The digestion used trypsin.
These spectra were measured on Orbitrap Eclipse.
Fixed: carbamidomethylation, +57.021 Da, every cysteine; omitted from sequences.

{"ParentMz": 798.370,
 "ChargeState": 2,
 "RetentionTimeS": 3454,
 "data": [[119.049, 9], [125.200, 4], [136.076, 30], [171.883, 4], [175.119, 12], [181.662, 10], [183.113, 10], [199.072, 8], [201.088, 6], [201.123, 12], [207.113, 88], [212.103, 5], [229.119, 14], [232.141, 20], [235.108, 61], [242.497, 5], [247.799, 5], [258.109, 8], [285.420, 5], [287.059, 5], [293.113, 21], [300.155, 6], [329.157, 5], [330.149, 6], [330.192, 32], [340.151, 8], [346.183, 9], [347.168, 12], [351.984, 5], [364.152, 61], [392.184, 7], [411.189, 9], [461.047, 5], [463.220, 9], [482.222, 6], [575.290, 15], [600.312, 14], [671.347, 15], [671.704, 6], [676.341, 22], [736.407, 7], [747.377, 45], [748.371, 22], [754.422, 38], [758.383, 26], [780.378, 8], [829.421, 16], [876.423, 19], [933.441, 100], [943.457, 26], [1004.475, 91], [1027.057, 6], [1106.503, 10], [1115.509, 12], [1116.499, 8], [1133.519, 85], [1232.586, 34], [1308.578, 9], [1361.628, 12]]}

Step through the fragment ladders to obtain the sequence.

Precursor (2+) at m/z 798.370: neutral mass 1594.725 Da.

Start at 19.018 (water plus a proton) and follow the y series from the C-terminus:
y1 175.119: +156.101 = R
y2 232.141: +57.022 = G
y3 346.183: +114.042 = N
y5 575.290: +229.107 = tentatively Q + T, order unknown
y6 676.341: +101.051 = T
y7 747.377: +71.036 = A
y8 876.423: +129.046 = E
y9 933.441: +57.018 = G
y10 1004.475: +71.034 = A
y11 1133.519: +129.044 = E
y12 1232.586: +99.067 = V
y13 1361.628: +129.042 = E
Subtract the last y ion from the whole peptide (MH+): 234.10 = tentatively A + Y, or F + S, or H + P, order unknown

b series from the N-terminal end, starting value H+ (1.007):
b2 235.108: +234.101 = tentatively A + Y, or F + S, or H + P, order unknown
b3 364.152: +129.044 = E
b4 463.220: +99.068 = V

Result: <234.101>EVEAGEAT<229.107>NGR, incomplete where a mass is shown.

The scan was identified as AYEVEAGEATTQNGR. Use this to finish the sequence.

Gap 234.101 -> AY (234.100)
Gap 229.107 -> TQ (229.106)
Total: 1594.722 Da calculated, 1594.725 Da from the precursor.

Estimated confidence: high, 99%
Interpreted peaks:
136.08  imm Y
175.12  y1+
201.09  internal EA
201.12  internal EV-CO
207.11  a2+
229.12  internal EV
232.14  y2+
235.11  b2+
258.11  internal EAG
293.11  internal YE
300.16  internal VEA
329.16  y3-NH3+
346.18  y3+
364.15  b3+
392.18  internal YEV
463.22  b4+
575.29  y5+
676.34  y6+
747.38  y7+
876.42  y8+
933.44  y9+
1004.48  y10+
1115.51  y11-H2O+
1116.50  y11-NH3+
1133.52  y11+
1232.59  y12+
1361.63  y13+
Probably co-isolated: ESADSYNASAGPVGDR (2+), giving y3+ 347.17, y6+ 600.31, y7+ 671.35, y8+ 758.38, y9+ 829.42, y10+ 943.46, y13+ 1308.58